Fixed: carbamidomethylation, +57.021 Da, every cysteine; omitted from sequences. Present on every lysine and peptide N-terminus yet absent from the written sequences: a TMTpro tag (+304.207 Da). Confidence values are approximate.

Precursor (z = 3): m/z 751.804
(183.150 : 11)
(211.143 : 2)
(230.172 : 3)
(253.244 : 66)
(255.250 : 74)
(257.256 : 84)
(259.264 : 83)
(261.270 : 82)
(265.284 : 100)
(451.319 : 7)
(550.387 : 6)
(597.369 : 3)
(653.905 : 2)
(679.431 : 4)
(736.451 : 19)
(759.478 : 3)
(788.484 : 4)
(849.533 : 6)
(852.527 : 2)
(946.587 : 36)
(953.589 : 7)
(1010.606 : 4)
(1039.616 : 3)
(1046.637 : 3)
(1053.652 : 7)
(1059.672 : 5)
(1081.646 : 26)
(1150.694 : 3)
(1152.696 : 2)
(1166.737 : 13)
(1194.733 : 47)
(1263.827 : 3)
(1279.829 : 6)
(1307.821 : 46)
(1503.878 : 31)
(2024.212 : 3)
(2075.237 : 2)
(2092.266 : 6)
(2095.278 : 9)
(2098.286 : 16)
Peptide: KTDGALLPIGEVK
Confidence in the match: 0.99
PTMs: only the fixed ones | Share of listed intensity explained: 28% | Protein match: Intercellular adhesion molecule 1 (ICAM1, Q9ERF7) | Residues: 430-442 | Organism: Cricetulus griseus | Observed mass: 2252.390 Da
Fragment annotation:
(183.150 : 11) ?
(211.143 : 2) ?
(230.172 : 3) ?
(253.244 : 66) ?
(255.250 : 74) ?
(257.256 : 84) ?
(259.264 : 83) ?
(261.270 : 82) ?
(265.284 : 100) ?
(451.319 : 7) y1
(550.387 : 6) y2
(597.369 : 3) ?
(653.905 : 2) ?
(679.431 : 4) y3
(736.451 : 19) y4
(759.478 : 3) b9++
(788.484 : 4) ?
(849.533 : 6) y5
(852.527 : 2) ?
(946.587 : 36) y6
(953.589 : 7) b3
(1010.606 : 4) b4
(1039.616 : 3) ?
(1046.637 : 3) ?
(1053.652 : 7) a5
(1059.672 : 5) y7
(1081.646 : 26) b5
(1150.694 : 3) ?
(1152.696 : 2) ?
(1166.737 : 13) a6
(1194.733 : 47) b6
(1263.827 : 3) ?
(1279.829 : 6) ?
(1307.821 : 46) b7
(1503.878 : 31) ?
(2024.212 : 3) ?
(2075.237 : 2) ?
(2092.266 : 6) ?
(2095.278 : 9) ?
(2098.286 : 16) ?

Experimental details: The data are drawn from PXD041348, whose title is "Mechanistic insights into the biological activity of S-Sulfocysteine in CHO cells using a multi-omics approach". The sample analysed here came from Cricetulus griseus. Conditions of this sample: run type: fraction series; strain: CHO-K1 GS; material: cells; extract: tryptic peptides, high pH reversed-phase fraction; fraction: fraction 3. Digestion of the proteins employed trypsin. Acquisition instrument: timsTOF Pro.